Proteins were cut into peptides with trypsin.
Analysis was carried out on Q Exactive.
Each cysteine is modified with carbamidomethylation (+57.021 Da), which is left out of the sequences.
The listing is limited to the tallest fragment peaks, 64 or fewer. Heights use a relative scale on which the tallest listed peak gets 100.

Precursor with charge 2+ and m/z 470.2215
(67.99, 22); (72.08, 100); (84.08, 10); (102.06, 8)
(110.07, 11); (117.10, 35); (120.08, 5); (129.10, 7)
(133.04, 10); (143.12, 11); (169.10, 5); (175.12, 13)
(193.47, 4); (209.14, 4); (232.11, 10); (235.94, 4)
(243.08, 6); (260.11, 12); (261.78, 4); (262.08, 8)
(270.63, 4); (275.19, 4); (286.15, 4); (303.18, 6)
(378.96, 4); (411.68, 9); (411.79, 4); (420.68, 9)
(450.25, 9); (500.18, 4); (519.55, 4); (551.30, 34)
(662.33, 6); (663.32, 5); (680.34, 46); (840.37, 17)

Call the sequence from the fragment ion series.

Precursor record: m/z 470.2215 | charge 2+ | neutral mass 938.428 Da.

y ladder as read from the C-terminus, with water plus a proton (19.018) as the base:
y1 175.12: +156.10 = R
y2 303.18: +128.06 = Q
y3 450.25: +147.07 = F
y4 551.30: +101.05 = T
y5 680.34: +129.04 = E
y6 840.37: +160.03 = C(+57.02)
Step from the last y ion to MH+: 99.07 = V

The peptide assignment is VCETFQR, for which the calculated mass is 938.428 Da.

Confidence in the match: 99%
Identified fragments: 72.08 is imm V, 102.06 is imm E, 120.08 is imm F, 133.04 is imm C(cam), 175.12 is y1, 232.11 is a2, 260.11 is b2, 286.15 is y2-NH3, 303.18 is y2, 411.68 is y6-H2O²⁺, 420.68 is y6²⁺, 450.25 is y3, 551.30 is y4, 662.33 is y5-H2O, 680.34 is y5, 840.37 is y6